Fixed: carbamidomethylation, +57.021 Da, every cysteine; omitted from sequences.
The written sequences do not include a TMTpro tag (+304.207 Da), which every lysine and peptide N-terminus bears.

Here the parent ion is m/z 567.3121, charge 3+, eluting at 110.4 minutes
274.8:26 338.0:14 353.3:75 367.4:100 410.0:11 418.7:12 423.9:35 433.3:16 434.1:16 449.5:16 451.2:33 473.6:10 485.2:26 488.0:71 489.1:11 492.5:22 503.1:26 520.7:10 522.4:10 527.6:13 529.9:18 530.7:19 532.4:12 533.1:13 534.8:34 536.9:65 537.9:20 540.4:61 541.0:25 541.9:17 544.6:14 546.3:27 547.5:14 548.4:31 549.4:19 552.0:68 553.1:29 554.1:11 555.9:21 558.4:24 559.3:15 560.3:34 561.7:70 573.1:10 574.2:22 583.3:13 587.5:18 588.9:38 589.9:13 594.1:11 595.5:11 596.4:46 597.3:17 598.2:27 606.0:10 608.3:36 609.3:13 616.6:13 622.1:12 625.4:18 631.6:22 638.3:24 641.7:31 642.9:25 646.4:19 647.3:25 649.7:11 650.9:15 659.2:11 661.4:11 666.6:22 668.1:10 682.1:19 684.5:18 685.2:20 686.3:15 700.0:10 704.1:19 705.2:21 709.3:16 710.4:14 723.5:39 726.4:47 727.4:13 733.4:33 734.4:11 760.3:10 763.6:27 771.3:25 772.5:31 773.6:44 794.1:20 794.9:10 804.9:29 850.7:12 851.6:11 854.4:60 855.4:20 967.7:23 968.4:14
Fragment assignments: 485.2 is y3 +FYR | 726.4 is y5 +QL | 854.4 is y6 +Q | 433.3 is b1 +Q | 596.4 is b2 +Y | 733.4 is b3 +H | 367.4 is b3^2 | 488.0 is b5^2 +LQ | 552.0 is b6^2 +Q | 608.3 is b7^2 +L | 682.1 is b8^2 +F | 763.6 is b9^2 +Y | 561.7 is parent-H2O^3 | 597.3 is b2 13C | 727.4 is y5 13C | 734.4 is b3 13C | 855.4 is y6 13C
Best match: QYHLQQLFYR
Match confidence: 99%
Elemental formula: C74[13C]7H119N19[15N]2O19; Calculated mass: 1698.9167 Da; Error: -1.3 ppm; Bonds covered: 9 of 9; Protein: Zinc transporter ZIP6 (SLC39A6, Q13433); Residues: 54-63

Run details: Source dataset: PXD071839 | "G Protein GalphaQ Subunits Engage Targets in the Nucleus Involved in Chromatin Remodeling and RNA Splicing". This one is from Homo sapiens. Sample details: strain: HEK293A; material: cells; extract: streptavidin pulldown of biotinylated proteins; multiplexed conditions: Galphaq(Q209L)-TurboID, Galphaq(wild type)-TurboID, TurboID-CaaX control. For digestion, trypsin was used. These are CID spectra acquired on Orbitrap Fusion. The fragment scans are low resolution (about ±0.5 m/z).